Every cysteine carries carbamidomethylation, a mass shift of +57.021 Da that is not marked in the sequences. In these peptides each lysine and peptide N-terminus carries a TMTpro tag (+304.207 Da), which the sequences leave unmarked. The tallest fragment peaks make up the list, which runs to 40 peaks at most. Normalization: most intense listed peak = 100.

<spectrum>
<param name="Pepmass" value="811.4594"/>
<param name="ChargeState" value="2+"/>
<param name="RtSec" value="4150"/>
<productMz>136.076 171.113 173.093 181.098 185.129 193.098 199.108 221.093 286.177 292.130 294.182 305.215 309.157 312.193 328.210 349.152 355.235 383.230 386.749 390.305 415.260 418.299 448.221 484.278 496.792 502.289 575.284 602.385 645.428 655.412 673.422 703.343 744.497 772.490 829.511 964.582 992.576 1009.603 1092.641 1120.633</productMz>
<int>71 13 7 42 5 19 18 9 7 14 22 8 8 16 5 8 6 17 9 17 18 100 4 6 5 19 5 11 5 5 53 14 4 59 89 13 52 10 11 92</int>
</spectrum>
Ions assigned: 502.29 (y5), 418.30 (b1 +I), 602.39 (b3 +PS), 673.42 (b4 +A), 772.49 (b5 +V), 829.51 (b6 +G), 992.58 (b7 +Y), 1120.63 (b8 +Q), 173.09 (y2-H2O), 286.18 (y3-H2O), 484.28 (y5-H2O), 655.41 (b4-H2O), 390.31 (a1), 645.43 (a4), 744.50 (a5), 964.58 (a7), 1092.64 (a8), 171.11 (internal-AV), 181.10 (internal-PT-H2O), 185.13 (internal-LA), 193.10 (internal-GY-CO), 199.11 (internal-PT), 221.09 (internal-GY), 292.13 (internal-YQ), 294.18 (internal-PTL-H2O), 312.19 (internal-PTL), 349.15 (internal-GYQ), 383.23 (internal-PTLA), 448.22 (internal-VGYQ), 575.28 (internal-PSAVGY), 136.08 (imm Y), 305.22 (intact tag)
Possible identities:
1) IPSAVGYQPTLAT - 0.99
PTMs: only the fixed ones; Calculated monoisotopic mass: 1620.9048 Da; Backbone bonds with an ion: 7 of 12; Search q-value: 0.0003; Source protein: ATP synthase F(1) complex catalytic subunit beta, mitochondrial (Atp5f1b, P56480); Protein positions: 325-337; Organism: Mus musculus; Termini: one end was not made by the enzyme; Order not fixed by the main ion series: P2-S3, P9-T13

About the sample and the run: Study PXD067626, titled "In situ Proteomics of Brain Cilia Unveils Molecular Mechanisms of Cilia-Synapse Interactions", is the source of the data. Taxonomy: Mus musculus. Conditions of this sample: extract: streptavidin-enriched biotinylated proteins; fraction: fraction 7. Proteins were subjected to digestion with trypsin. Precursor fragmentation: HCD.